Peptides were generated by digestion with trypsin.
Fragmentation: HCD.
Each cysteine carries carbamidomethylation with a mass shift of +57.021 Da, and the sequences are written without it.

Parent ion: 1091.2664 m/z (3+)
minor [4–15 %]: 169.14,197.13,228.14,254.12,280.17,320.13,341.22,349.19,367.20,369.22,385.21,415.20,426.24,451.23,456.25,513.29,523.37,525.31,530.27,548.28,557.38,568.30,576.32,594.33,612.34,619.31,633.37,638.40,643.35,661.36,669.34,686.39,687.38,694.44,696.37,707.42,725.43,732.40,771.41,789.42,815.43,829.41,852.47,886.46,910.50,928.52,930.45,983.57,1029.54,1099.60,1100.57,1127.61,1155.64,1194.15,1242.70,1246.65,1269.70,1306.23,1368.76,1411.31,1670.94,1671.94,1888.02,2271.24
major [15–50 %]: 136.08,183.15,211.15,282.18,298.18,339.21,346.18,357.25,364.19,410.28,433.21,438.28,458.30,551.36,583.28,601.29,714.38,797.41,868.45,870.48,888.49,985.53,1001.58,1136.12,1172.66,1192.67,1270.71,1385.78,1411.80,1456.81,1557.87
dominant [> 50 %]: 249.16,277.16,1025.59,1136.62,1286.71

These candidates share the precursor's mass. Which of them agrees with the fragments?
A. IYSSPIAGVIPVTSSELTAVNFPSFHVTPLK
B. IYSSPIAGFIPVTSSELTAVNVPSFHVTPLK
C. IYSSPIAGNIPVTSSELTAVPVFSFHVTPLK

A. For the b and y ions, the match counts are 26 for A, 16 for B and 14 for C.

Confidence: confident
Explained peaks: {"y3": 357.25, "y4": 458.30, "y5": 557.38, "y6": 694.44, "y9": 1025.59, "y9²⁺": 513.29, "y10": 1172.66, "y11": 1286.71, "y13": 1456.81, "y14": 1557.87, "y15": 1670.94, "y21": 2271.24, "y21²⁺": 1136.12, "y22²⁺": 1192.67, "y24²⁺": 1270.71, "y25²⁺": 1306.23, "y27²⁺": 1411.31, "b2": 277.16, "b3": 364.19, "b4": 451.23, "b5": 548.28, "b6": 661.36, "b7": 732.40, "b8": 789.42, "b9": 888.49, "b10": 1001.58, "b14": 1385.78, "y6-NH3²⁺": 339.21, "y10-NH3": 1155.64, "y12-NH3": 1368.76, "y19-NH3²⁺": 1029.54, "y21-NH3²⁺": 1127.61, "b3-H2O": 346.18, "b4-H2O": 433.21, "b5-H2O": 530.27, "b6-H2O": 643.35, "b8-H2O": 771.41, "b9-H2O": 870.48, "b10-H2O": 983.57, "a2": 249.16, "a6": 633.37, "internal PV-CO": 169.14, "internal PI-CO": 183.15, "internal PV": 197.13, "internal PI": 211.15, "internal AGV": 228.14, "internal SPI-H2O": 280.17, "internal PIA": 282.18, "internal SPI": 298.18, "internal IAGV": 341.22, "internal SPIA": 369.22, "internal SSPI": 385.21, "internal PIAGVI": 551.36, "internal PSFHV": 568.30, "internal PVTSSE": 601.29, "internal PSFHVT": 669.34, "Y immonium": 136.08, "y21²⁺ M+1": 1136.62, "y15 M+1": 1671.94}